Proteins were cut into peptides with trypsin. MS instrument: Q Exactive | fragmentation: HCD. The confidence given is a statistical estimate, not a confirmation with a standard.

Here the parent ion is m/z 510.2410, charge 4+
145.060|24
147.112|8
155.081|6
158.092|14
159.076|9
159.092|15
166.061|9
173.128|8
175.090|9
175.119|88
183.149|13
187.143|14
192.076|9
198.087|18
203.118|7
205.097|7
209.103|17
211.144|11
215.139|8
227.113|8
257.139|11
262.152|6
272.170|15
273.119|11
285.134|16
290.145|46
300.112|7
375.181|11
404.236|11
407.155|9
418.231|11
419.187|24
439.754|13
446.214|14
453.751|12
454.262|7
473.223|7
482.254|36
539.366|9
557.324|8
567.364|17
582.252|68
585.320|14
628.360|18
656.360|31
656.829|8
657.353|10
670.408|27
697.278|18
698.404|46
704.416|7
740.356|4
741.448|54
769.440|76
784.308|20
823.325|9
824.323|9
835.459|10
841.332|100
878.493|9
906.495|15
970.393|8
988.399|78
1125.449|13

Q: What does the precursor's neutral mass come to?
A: Neutral mass = 4 × (m/z − 1.00728) = 2036.935 Da.

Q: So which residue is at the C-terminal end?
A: R, that is, arginine.

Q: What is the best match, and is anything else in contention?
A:
  GSAMSRPIIHFGSDYEDR [very strong, 99%]

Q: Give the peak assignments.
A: 145.060: b2, 158.092: y1-NH3, 159.076: internal-SA, 175.119: y1, 183.149: internal-PI-CO, 198.087: b3-H2O, 205.097: internal-FG, 211.144: internal-PI, 257.139: internal-HF-CO, 273.119: y2-NH3, 285.134: internal-HF, 290.145: y2, 375.181: internal-MSR, 407.155: internal-FGSD, 419.187: y3, 446.214: internal-AMSR, 582.252: y4, 697.278: y5, 784.308: y6, 823.325: y7-H2O, 824.323: y7-H2O isotope, 841.332: y7, 970.393: y8-H2O, 988.399: y8, 1125.449: y9

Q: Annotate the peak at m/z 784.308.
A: m/z 784.308 is labelled y6, which refers to the last 6 residues (SDYEDR), charge 1+.

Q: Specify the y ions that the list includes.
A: y1, y2, y3, y4, y5, y6, y7, y8 and y9.

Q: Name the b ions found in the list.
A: b2.